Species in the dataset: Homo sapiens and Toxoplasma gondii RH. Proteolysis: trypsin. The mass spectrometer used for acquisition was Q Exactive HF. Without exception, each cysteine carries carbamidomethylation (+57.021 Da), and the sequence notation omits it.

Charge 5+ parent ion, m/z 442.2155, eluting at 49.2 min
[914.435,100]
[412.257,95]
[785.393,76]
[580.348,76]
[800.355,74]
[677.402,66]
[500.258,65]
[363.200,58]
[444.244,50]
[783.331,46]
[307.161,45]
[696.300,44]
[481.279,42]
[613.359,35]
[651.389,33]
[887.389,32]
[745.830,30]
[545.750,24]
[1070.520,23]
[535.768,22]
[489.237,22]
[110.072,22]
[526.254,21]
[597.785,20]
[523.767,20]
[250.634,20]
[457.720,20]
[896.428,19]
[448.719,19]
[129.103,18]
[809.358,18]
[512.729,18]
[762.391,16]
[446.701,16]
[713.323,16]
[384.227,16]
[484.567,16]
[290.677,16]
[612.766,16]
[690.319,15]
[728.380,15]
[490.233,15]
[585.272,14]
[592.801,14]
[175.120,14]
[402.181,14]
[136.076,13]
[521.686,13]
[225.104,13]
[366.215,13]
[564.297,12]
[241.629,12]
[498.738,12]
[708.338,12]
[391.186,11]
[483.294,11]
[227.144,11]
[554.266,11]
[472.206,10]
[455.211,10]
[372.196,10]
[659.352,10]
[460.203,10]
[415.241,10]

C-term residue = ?
Residue: arginine (R).

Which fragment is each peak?
immonium H	110.07
y1	175.12
y4-H2O^2	241.63
y4^2	250.63
y3	363.20
b3	372.20
y8-H2O^2	448.72
y8^2	457.72
y9-NH3^2	498.74
y4	500.26
b9^2	512.73
y10^2	535.77
b11^2	597.79
y6	728.38
b7-NH3	783.33
y7	785.39
b7	800.36
b8	887.39
y8-H2O	896.43
y8	914.44
y10	1070.52

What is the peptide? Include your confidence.
SQRPESDSHLGVEGDIHTSR
P(correct): 0.99

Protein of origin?
Selenide, water dikinase (BN1205_079830, V4ZM83, Toxoplasma gondii), residues 990 to 1009.

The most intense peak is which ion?
The peak at m/z 914.435 is assigned to y8, which represents the last 8 residues (EGDIHTSR), charge 1+.

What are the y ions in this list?
y1, y3, y4, y6, y7, y8 and y10.